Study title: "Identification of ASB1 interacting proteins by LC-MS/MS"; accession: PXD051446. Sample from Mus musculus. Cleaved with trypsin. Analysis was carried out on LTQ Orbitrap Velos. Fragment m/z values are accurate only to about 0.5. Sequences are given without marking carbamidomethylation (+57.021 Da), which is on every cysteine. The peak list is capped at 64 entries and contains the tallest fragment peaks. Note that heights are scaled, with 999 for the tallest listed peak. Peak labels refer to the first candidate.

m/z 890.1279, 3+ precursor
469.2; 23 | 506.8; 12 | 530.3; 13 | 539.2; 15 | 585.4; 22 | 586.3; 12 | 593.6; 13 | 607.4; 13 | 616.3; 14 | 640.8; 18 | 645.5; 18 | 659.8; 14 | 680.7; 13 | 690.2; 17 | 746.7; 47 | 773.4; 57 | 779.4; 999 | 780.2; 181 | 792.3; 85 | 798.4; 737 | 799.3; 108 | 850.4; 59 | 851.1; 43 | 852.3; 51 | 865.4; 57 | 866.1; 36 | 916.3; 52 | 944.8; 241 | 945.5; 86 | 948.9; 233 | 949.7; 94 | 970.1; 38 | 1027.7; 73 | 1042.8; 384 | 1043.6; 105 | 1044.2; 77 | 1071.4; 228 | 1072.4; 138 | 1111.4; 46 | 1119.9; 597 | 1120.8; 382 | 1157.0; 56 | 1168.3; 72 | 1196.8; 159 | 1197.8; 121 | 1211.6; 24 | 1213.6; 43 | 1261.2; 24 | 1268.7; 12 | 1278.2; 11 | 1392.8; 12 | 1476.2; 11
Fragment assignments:
779.4 y24(3+)
798.4 y25(3+)
1119.9 y23(2+)
1042.8 y21(2+)
944.8 y19(2+)
1071.4 y22(2+)
1196.8 y25(2+)
792.3 y9
1168.3 y24(2+)
865.4 y17(2+)
916.3 y18(2+)
1261.2 y26(2+)
585.4 b6
First choice: FEGPPGPVGTPLR[Dimethyl]FEGPIGQGGGGGFR
Chance of being right: 0.35
Competing matches: none found
Neutral mass: 2667.362 Da